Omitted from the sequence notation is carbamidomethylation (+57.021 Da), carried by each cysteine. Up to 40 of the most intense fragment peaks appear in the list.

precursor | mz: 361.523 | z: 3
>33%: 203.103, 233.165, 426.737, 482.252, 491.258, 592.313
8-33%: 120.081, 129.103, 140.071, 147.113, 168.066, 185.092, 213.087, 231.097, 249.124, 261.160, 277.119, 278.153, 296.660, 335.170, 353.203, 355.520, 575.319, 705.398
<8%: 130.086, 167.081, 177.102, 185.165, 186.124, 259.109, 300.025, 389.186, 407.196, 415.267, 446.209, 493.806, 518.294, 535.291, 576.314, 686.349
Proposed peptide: TEFLGKEMK
Reliability: 0.99
PTMs: none; Calculated mass: 1081.5478 Da; Intensity explained: 81%; Species: Homo sapiens
Labelled peaks: 147.11 is y(1), 278.15 is y(2), 407.20 is y(3), 535.29 is y(4), 592.31 is y(5), 296.66 is y(5)++, 705.40 is y(6), 353.20 is y(6)++, 426.74 is y(7)++, 231.10 is b(2), 129.10 is y(1)-H2O, 130.09 is y(1)-NH3, 389.19 is y(3)-H2O, 482.25 is y(8)-H2O++, 213.09 is b(2)-H2O, 203.10 is a(2), 355.52 is parent-H2O+++, 186.12 is internal GK, 233.17 is internal FL-CO, 249.12 is internal EF-CO, 259.11 is internal EF-H2O, 261.16 is internal FL, 277.12 is internal EF, 446.21 is internal GKEM, 120.08 is Imm-F

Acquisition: The sample was prepared from Homo sapiens. Protein cleavage by trypsin. Fragmentation: HCD.